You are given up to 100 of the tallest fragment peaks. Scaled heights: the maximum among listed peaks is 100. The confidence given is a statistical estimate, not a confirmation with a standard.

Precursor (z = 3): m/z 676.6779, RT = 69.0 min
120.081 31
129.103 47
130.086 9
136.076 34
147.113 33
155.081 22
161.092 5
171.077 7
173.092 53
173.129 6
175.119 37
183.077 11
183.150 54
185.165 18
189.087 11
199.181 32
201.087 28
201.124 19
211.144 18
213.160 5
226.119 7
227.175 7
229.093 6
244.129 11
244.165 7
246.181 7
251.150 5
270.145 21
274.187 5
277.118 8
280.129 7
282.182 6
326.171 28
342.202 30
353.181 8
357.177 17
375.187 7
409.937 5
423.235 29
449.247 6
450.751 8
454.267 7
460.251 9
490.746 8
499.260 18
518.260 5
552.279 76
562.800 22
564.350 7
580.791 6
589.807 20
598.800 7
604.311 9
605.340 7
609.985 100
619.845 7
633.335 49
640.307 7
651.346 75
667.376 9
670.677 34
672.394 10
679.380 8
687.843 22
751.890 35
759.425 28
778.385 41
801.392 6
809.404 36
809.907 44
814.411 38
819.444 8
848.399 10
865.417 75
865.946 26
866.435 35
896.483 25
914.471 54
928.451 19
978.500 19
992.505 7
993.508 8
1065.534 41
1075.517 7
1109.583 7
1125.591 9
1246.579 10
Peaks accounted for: imm. F (120.081); imm. Y (136.076); a2 (173.092); y1 (175.119); b2-H2O (183.077); internal PI-CO (183.150); b2 (201.087); internal PI (211.144); internal DK (244.129); a3 (270.145); internal EF (277.118); b3-H2O (280.129); internal API (282.182); internal PID (326.171); y3 (423.235); internal PIDK (454.267); y4 (552.279); b11-H2O²⁺ (598.800); y15³⁺ (609.985); y5-H2O (633.335); y5 (651.346); parent-H2O³⁺ (670.677); y11²⁺ (687.843); y12²⁺ (751.890); y13²⁺ (809.404); y13²⁺ 13C (809.907); y6 (814.411); y14²⁺ (865.946); y15²⁺ (914.471); y7 (928.451); y8 (1075.517); y10 (1246.579)
ID: EAPIDKKGNFNYVEFTR - 99%
Share of listed intensity explained: 56%
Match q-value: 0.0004
Protein match: Myosin regulatory light polypeptide 9 (MYL9, P24844)
Taxon: Homo sapiens
Neutral mass: 2027.012 Da
Order not fixed by the main ion series: E1-A2, G8-N9, F15-T16

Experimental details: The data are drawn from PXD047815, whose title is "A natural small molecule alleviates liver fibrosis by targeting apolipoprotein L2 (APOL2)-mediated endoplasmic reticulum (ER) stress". Sample origin: Homo sapiens. Recorded for this sample: strain: LX-2; material: cell lysate; treatment: TGF-β1. Peptides were produced with trypsin as the protease. Fragmentation by HCD; spectra measured on Q Exactive.